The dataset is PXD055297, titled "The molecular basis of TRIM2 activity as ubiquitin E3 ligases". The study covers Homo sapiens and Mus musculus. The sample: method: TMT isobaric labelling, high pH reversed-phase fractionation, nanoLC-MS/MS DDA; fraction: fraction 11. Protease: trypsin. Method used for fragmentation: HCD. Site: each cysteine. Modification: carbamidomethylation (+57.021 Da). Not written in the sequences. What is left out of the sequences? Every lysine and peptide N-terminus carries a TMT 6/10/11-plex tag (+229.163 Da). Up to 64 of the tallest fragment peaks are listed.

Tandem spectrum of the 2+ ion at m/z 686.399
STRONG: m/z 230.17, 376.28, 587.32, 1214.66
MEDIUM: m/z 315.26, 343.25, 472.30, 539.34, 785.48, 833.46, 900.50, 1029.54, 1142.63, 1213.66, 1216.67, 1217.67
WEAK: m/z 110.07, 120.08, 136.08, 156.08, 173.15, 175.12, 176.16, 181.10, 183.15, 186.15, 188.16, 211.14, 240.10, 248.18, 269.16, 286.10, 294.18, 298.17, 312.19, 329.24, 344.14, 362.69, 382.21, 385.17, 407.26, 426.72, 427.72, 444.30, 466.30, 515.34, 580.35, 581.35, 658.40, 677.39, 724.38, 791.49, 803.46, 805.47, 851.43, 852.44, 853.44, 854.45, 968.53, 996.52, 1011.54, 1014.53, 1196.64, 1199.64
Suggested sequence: IEDVFYK (0.95)
Explained intensity: 60% | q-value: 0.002 | Cleavage: one end was not made by the enzyme | Order taken from the database: V4-F5
Assignments:
  120.08 imm F
  136.08 imm Y
  230.17 cleaved tag
  315.26 a1+
  343.25 b1+
  344.14 internal EDV
  376.28 y1+
  444.30 a2+
  472.30 b2+
  539.34 y2+
  587.32 b3+
  677.39 parent-H2O++
  785.48 y4+
  805.47 a5+
  833.46 b5+
  900.50 y5+
  968.53 a6+
  996.52 b6+
  1011.54 y6-H2O+
  1029.54 y6+